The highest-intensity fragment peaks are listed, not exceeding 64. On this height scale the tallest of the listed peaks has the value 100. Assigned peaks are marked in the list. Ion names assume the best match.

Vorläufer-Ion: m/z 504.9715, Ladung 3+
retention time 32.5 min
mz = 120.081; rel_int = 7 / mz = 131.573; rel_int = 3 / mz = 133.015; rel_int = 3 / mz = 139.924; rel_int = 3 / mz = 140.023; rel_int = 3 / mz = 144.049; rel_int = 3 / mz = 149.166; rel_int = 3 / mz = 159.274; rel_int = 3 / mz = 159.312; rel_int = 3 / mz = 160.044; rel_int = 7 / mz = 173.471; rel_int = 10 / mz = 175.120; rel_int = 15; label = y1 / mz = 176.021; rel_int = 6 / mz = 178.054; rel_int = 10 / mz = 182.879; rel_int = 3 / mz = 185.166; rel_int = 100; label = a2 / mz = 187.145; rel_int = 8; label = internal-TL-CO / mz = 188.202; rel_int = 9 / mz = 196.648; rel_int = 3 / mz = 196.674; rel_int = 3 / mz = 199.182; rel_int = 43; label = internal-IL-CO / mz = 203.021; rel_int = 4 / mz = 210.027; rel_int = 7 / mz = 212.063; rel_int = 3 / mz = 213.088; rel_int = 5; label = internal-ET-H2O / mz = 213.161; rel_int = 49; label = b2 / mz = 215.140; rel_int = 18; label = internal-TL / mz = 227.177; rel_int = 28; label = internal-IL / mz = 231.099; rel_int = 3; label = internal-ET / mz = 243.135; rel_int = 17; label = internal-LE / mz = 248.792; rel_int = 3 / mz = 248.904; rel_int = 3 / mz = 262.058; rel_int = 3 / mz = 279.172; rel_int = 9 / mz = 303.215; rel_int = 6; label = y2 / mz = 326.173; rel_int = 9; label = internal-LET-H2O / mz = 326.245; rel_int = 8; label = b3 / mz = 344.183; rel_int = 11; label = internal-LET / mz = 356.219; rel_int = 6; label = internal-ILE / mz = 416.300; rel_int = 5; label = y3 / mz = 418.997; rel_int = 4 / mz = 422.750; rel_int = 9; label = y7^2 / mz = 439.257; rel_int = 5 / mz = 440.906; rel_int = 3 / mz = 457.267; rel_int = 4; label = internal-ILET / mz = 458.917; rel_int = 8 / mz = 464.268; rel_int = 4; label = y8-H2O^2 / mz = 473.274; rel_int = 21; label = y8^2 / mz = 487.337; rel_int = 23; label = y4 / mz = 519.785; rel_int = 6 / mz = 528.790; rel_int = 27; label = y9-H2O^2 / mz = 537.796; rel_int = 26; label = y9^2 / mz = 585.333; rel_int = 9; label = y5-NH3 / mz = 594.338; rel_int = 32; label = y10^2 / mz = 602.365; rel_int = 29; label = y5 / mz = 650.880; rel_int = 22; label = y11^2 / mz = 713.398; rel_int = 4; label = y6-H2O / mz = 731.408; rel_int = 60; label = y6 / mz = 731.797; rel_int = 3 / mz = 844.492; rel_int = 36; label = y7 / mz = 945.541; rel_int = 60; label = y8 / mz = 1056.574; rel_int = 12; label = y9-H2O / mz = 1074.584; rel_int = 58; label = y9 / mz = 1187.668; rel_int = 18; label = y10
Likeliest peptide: LVILETLEDALKR
Confidence: near certain
Molecular formula: C68H121N17O21
Monoisotopic mass: 1511.8923 Da
Error: +0.2 ppm
Explained intensity: 85%
Bonds covered: 11 of 12
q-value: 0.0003
Protein match: 3-oxoacyl-(Acyl-carrier-protein) synthase, KASII (KsCSTR_20960, A0A6G7GPN6)
Position in protein: 237-249
Taxon: Kuenenia stuttgartiensis
Specificity: one end was not made by the enzyme
Order taken from the database: L1-V2

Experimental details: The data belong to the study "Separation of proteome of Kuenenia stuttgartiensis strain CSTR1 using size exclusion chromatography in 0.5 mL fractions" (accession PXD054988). The sample analysed here came from Candidatus Kuenenia stuttgartensis. Conditions of this sample: run type: fraction series; strain: CSTR1; material: cell extract; extract: size exclusion fraction F18 (0.5 mL); fraction: F18. Digested with trypsin. Instrument: Orbitrap Fusion, HCD.